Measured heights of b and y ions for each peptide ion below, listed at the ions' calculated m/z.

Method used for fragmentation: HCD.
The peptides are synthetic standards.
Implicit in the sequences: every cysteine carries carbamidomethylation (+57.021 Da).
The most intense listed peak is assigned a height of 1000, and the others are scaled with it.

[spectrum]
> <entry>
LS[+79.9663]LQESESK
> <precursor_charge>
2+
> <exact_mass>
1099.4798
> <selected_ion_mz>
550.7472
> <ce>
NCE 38
m/z | 相対強度 | 帰属
147.113 | 220 | y1
234.145 | 1000 | y2
281.090 | 80 | b2
354.164 | 20 | y6^2
363.187 | 230 | y3
450.219 | 900 | y4
579.262 | 850 | y5
707.321 | 460 | y6
820.405 | 170 | y7
987.403 | 30 | y8

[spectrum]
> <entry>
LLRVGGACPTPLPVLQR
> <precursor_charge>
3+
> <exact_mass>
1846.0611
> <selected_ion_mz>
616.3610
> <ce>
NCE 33
m/z | 相対強度 | 帰属
175.119 | 60 | y1
227.175 | 20 | b2
303.178 | 20 | y2
306.695 | 130 | y5^2
334.216 | 10 | b7^2
383.277 | 40 | b3
411.763 | 40 | y7^2
414.231 | 40 | b8^2
416.262 | 60 | y3
513.282 | 30 | b10^2
515.330 | 40 | y4
596.388 | 40 | b6
612.383 | 760 | y5
667.425 | 290 | b7
725.467 | 80 | y6
822.520 | 1000 | y7
827.456 | 540 | b8
923.567 | 40 | y8
1020.620 | 130 | y9
1025.556 | 110 | b10
1235.693 | 10 | b12

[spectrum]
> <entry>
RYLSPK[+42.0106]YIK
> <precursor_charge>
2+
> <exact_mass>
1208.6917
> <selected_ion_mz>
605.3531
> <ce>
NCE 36
m/z | 相対強度 | 帰属
147.113 | 460 | y1
260.197 | 260 | y2
320.172 | 30 | b2
394.227 | 150 | b6^2
423.260 | 120 | y3
433.256 | 80 | b3
475.758 | 30 | b7^2
520.288 | 240 | b4
593.366 | 20 | y4
617.341 | 100 | b5
690.419 | 80 | y5
777.451 | 40 | y6
787.446 | 1000 | b6
890.535 | 10 | y7
950.509 | 730 | b7
1053.598 | 20 | y8
1063.594 | 160 | b8

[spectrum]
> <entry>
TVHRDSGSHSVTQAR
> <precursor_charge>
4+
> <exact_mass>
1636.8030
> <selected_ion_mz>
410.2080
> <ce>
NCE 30
m/z | 相対強度 | 帰属
175.119 | 120 | y1
201.123 | 100 | b2
238.135 | 20 | y4^2
246.156 | 70 | y2
247.645 | 10 | b4^2
326.490 | 70 | b9^3
338.182 | 20 | b3
355.500 | 50 | b10^3
374.215 | 180 | y3
399.714 | 90 | y7^2
420.702 | 40 | b8^2
434.217 | 10 | y12^3
475.262 | 1000 | y4
479.903 | 640 | y13^3
489.231 | 110 | b9^2
512.926 | 110 | y14^3
515.257 | 80 | y10^2
532.747 | 110 | b10^2
574.331 | 330 | y5
661.363 | 560 | y6
840.396 | 70 | b8

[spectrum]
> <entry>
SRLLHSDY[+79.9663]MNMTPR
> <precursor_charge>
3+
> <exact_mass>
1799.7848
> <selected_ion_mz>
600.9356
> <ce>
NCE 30
m/z | 相対強度 | 帰属
175.119 | 120 | y1
244.140 | 80 | b2
272.172 | 330 | y2
304.187 | 430 | b5^2
347.703 | 180 | b6^2
357.224 | 60 | b3
373.219 | 280 | y3
405.217 | 680 | b7^2
470.309 | 370 | b4
504.260 | 310 | y4
526.732 | 1000 | b8^2
592.252 | 100 | b9^2
597.720 | 120 | y9^2
607.367 | 390 | b5
618.303 | 590 | y5
649.273 | 430 | b10^2
666.249 | 130 | y10^2
694.399 | 40 | b6
714.794 | 110 | b11^2
749.343 | 280 | y6
809.426 | 60 | b7
992.373 | 210 | y7
1052.456 | 60 | b8
1107.400 | 140 | y8
1194.432 | 220 | y9

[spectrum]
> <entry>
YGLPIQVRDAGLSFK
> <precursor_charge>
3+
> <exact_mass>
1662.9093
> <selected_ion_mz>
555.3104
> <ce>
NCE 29
m/z | 相対強度 | 帰属
147.113 | 20 | y1
221.092 | 160 | b2
294.181 | 20 | y2
334.176 | 30 | b3
381.213 | 20 | y3
560.809 | 40 | y10^2
617.351 | 50 | y11^2
622.356 | 20 | y6
665.878 | 1000 | y12^2
722.420 | 80 | y13^2
750.930 | 260 | y14^2
1120.611 | 10 | y10

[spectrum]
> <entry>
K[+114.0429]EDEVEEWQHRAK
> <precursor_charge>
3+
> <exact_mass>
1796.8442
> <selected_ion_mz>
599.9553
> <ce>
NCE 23
m/z | 相対強度 | 帰属
147.113 | 30 | y1
218.150 | 40 | y2
256.159 | 30 | y4^2
320.188 | 30 | y5^2
372.188 | 170 | b2
374.251 | 50 | y3
413.228 | 170 | y6^2
422.688 | 20 | b6^2
477.749 | 250 | y7^2
487.215 | 70 | b3
511.310 | 150 | y4
542.270 | 70 | y8^2
591.804 | 170 | y9^2
616.257 | 70 | b4
639.369 | 110 | y5
656.326 | 140 | y10^2
712.807 | 40 | b10^2
713.839 | 1000 | y11^2
715.326 | 70 | b5
778.360 | 410 | y12^2
790.858 | 80 | b11^2
825.448 | 50 | y6
826.377 | 110 | b12^2
844.368 | 110 | b6
954.490 | 30 | y7
973.411 | 110 | b7
1159.490 | 30 | b8

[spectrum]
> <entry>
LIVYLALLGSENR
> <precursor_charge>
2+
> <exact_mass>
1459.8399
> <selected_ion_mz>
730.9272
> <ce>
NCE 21
m/z | 相対強度 | 帰属
175.119 | 10 | y1
227.175 | 160 | b2
289.162 | 40 | y2
326.244 | 110 | b3
418.204 | 60 | y3
489.307 | 120 | b4
505.237 | 240 | y4
562.258 | 1000 | y5
568.309 | 20 | y10^2
602.391 | 130 | b5
617.843 | 60 | y11^2
673.428 | 270 | b6
675.342 | 320 | y6
786.512 | 400 | b7
788.426 | 230 | y7
859.463 | 340 | y8
899.596 | 340 | b8
956.618 | 100 | b9
972.547 | 140 | y9
1043.650 | 20 | b10
1135.611 | 160 | y10
1234.679 | 130 | y11

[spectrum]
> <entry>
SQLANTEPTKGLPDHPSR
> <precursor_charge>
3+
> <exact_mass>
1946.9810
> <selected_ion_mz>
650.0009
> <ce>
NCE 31
m/z | 相対強度 | 帰属
175.119 | 80 | y1
216.098 | 1000 | b2
248.635 | 50 | y4^2
329.182 | 230 | b3
354.675 | 120 | y6^2
359.204 | 170 | y3
400.219 | 70 | b4
496.263 | 550 | y4
602.825 | 310 | y11^2
615.310 | 60 | b6
708.342 | 450 | y6
717.870 | 140 | y13^2
774.892 | 370 | y14^2
810.410 | 730 | y15^2
821.426 | 40 | y7
866.952 | 830 | y16^2
878.448 | 230 | y8
1006.543 | 40 | y9
1127.569 | 40 | b11
1204.643 | 200 | y11